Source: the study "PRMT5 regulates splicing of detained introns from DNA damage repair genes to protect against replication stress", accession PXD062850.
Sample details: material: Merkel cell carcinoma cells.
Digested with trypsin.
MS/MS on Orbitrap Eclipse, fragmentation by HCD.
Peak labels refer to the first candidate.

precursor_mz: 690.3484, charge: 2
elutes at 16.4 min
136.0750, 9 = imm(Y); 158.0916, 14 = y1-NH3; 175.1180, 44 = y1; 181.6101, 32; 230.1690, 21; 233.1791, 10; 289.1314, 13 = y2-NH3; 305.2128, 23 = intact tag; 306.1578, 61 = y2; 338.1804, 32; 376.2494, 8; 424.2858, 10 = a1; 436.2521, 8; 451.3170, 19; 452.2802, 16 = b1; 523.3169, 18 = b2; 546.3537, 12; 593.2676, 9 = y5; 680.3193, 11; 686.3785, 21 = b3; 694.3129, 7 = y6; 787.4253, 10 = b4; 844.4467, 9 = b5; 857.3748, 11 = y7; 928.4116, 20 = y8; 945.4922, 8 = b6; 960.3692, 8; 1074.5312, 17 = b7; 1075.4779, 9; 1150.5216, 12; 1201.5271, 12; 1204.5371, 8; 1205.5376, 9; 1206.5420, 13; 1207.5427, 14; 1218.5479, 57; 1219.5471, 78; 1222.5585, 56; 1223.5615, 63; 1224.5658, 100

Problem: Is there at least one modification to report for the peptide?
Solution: Yes - a TMTpro tag on the N-terminus.

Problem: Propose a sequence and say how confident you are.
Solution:
  [TMTpro]-FAYTGTEMR - 0.99

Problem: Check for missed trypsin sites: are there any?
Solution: There are none.